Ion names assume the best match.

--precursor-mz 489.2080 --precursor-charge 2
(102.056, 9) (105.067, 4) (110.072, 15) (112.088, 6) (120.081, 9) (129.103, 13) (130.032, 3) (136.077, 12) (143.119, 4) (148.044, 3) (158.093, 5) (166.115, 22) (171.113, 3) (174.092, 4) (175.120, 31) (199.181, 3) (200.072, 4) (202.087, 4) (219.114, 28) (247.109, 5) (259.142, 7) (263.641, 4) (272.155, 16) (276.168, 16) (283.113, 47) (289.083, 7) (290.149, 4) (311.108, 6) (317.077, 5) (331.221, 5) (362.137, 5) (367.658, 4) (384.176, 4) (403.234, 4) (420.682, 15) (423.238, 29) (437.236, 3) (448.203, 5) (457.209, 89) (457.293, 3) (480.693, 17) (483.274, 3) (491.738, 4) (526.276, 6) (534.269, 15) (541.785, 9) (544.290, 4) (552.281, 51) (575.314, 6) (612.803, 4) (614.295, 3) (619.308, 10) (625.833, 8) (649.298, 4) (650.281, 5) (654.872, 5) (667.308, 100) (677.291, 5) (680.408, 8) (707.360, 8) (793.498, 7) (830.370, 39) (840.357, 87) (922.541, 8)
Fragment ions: 175.120 y(1) +R, 276.168 y(2) +T, 423.238 y(3) +F, 552.281 y(4) +E, 667.308 y(5) +D, 830.370 y(6) +Y, 311.108 b(2) +M[+15.9949]Y, 158.093 y(1)-NH3, 259.142 y(2)-NH3, 534.269 y(4)-H2O, 649.298 y(5)-H2O, 650.281 y(5)-NH3, 247.109 b(2)-CH4SO, 362.137 b(3)-CH4SO, 283.113 a(2), 457.209 parent-CH4SO++, 480.693 parent-NH3++, 102.056 immonium E, 112.088 immonium R-NH3, 120.081 immonium F, 136.077 immonium Y
Call: M[+15.9949]YDEFTR - almost certain, 99%
Modifications: oxidation on M1
Molecular formula: C42H60N10O15S
Cleavages seen: 6 of 6
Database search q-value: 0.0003
Protein match: Disulfide reductase (C3Y92_00565, A0A4P6HJ47)
Order taken from the database: none

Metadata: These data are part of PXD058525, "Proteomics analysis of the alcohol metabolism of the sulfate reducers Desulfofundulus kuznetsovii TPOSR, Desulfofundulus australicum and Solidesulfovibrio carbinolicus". Sample details: material: cells; genotype: wild type; treatment: electron donor: methanol; dose: 20 mM; medium: sulfate basal medium with cobalt and vitamin B12; time: mid-exponential phase. The proteins had been digested by trypsin. Spectra from Orbitrap Exploris 480, fragmentation method HCD.